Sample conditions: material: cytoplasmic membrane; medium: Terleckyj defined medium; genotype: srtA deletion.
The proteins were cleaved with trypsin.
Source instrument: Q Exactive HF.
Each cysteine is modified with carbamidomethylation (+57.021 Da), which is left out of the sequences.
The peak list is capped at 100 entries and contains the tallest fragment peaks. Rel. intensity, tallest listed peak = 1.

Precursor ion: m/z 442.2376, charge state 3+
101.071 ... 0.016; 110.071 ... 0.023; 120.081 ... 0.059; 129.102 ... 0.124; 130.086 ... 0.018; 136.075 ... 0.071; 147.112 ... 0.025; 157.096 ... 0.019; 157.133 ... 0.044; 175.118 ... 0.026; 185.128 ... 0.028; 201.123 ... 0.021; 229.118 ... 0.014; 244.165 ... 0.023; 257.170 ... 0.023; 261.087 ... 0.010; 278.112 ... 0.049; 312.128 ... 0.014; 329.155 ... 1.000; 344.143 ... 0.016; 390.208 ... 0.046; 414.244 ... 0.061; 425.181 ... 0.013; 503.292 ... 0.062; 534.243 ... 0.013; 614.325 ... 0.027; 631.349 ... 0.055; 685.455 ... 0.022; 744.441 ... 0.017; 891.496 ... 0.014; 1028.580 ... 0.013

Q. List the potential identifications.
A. GVYNFLQLSQR, 0.99

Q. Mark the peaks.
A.
y1+ +R 175.12
y3+ +SQ 390.21
y4+ +L 503.29
y5+ +Q 631.35
y7+ +FL 891.50
b2+ +GV 157.10
y5-NH3+ 614.33
a2+ 129.10
internal YNF 425.18
immonium Q 101.07
immonium F 120.08
immonium Y 136.08

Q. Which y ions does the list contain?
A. y1, y3, y4, y5 and y7.

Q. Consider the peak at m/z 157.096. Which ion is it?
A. Identity of m/z 157.096: b2+ - the first 2 residues (GV), charge 1+.

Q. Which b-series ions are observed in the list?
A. b2.

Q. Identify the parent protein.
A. Replication restart protein PriA (priA, A0AAX1JZV9), residues 430 to 440.